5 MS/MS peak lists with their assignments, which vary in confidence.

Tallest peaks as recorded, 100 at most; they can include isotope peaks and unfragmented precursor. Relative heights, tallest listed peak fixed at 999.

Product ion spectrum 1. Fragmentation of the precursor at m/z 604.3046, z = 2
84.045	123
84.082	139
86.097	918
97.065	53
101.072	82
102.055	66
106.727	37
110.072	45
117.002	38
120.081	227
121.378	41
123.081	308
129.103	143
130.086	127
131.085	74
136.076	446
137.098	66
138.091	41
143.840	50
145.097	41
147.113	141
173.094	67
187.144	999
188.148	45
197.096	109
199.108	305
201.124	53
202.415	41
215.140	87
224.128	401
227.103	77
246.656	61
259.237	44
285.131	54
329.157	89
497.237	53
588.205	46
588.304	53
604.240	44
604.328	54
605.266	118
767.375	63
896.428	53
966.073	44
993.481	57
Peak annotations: none made
Proposed sequence: no reliable match
Observed mass: 1206.595 Da

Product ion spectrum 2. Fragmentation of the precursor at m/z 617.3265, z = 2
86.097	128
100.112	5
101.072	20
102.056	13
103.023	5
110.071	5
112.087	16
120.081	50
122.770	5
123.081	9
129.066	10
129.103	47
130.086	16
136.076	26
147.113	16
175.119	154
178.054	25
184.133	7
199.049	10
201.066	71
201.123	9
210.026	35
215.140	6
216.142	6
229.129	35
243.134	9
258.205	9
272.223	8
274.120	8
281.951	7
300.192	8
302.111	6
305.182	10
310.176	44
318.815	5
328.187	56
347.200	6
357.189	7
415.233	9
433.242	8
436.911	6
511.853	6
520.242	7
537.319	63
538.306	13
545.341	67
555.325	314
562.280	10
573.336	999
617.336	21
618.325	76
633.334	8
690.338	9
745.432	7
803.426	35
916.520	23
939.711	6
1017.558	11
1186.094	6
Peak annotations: 147.113 y1; 545.341 y4; 129.103 y1-H2O; 130.086 y1-NH3; 86.097 imm. L/I; 101.072 imm. Q; 102.056 imm. E; 112.087 imm. R-NH3
Proposed sequence: KQDSETERLK (confidence 0.35) or CLTLETQLFR[Label:13C(6)15N(4)] (confidence 0.05)
More than one peptide fits the precursor and some of the fragments.
Observed mass: 1232.638 Da

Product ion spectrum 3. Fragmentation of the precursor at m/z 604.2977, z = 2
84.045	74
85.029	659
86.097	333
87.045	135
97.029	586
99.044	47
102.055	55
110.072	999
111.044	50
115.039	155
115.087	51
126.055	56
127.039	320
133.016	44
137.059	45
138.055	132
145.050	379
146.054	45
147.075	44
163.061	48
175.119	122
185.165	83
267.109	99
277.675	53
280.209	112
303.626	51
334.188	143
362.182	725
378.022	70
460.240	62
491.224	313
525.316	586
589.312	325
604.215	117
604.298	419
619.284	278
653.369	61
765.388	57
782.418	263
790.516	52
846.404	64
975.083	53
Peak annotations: none made
Proposed sequence: no reliable match
Observed mass: 1206.581 Da

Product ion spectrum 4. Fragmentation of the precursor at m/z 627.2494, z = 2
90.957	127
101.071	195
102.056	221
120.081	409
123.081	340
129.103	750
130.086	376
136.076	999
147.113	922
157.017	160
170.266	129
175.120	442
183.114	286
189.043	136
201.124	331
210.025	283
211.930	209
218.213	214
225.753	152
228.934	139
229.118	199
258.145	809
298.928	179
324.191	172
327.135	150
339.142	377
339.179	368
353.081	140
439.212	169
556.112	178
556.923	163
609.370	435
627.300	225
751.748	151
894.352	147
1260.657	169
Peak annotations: 894.352 y8; 229.118 b2; 201.124 a2
Proposed sequence: IDMSSNNGCM[+15.9949]R[+10.0083] (confidence 0.25)
Observed mass: 1252.484 Da

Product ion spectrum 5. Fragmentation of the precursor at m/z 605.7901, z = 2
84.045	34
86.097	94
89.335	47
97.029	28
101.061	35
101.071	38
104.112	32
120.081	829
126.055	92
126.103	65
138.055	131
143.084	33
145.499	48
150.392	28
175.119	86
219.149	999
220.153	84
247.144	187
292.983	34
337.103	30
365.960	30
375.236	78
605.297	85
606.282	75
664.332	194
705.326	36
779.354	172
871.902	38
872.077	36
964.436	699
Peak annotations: none made
Proposed sequence: no reliable match
Observed mass: 1209.566 Da

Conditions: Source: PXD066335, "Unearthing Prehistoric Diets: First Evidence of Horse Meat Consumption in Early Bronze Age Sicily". Source species: Homo sapiens. Organic residues scraped from Early Bronze Age (Castelluccian) pottery sherds from a Sicilian hilltop ritual site were analysed by paleoproteomics and lipid GC-MS to identify foods processed in the vessels. A subset of 25 sherds selected by vessel type and context was extracted for proteins and analysed by LC-MS/MS with searches for ancient protein modifications, alongside procedural blanks. Sherd interior scraped and powdered; sequential acidic (SDS/TFA) and alkaline reducing (SDS/Tris/DTT) extraction at 95 °C, pooled, 2-D clean-up kit, DTT reduction, iodoacetamide alkylation, trypsin digestion; LC-MS/MS on Q Exactive Plus. Digestion: trypsin. The data come from Q Exactive Plus. Multiply charged fragments may be listed at their singly charged m/z, since the data were charge-deconvoluted.